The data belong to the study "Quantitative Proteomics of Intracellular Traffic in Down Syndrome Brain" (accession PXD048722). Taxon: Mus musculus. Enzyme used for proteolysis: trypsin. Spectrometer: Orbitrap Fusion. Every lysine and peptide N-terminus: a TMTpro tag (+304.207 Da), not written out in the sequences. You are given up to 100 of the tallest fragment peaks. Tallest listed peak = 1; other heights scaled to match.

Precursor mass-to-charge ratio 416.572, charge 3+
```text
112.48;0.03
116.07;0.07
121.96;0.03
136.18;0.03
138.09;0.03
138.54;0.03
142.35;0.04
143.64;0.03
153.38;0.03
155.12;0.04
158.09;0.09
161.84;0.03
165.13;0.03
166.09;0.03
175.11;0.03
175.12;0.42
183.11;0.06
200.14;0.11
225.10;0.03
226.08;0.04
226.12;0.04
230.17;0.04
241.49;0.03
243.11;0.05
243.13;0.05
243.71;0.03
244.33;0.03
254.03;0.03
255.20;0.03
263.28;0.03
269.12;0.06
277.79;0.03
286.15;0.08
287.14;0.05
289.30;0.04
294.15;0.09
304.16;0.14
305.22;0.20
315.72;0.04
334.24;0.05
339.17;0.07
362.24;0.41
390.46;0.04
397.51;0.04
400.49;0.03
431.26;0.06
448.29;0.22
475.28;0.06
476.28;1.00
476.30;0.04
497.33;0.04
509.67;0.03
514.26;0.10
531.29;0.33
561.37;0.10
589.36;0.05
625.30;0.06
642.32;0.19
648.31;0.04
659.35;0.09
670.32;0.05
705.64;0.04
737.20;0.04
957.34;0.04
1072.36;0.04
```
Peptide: GNLQNLER
Reliability: very high
Also possible: n/a
Molecular formula: C46[13C]7H91N15[15N]2O17 | Theoretical neutral mass: 1246.6954 Da | Intensity explained: 65% | Species: Mus musculus | Order taken from the database: N5-L6
Ion assignments:
ion	m/z
y1	175.12
y2	304.16
y4	531.29
y5	659.35
b1	362.24
b2	476.28
b3	589.36
y1-NH3	158.09
y2-H2O	286.15
y2-NH3	287.14
y4-NH3	514.26
y5-NH3	642.32
a1	334.24
a2	448.29
a3	561.37
QN internal	243.11
LE internal	243.13
cleaved tag	305.22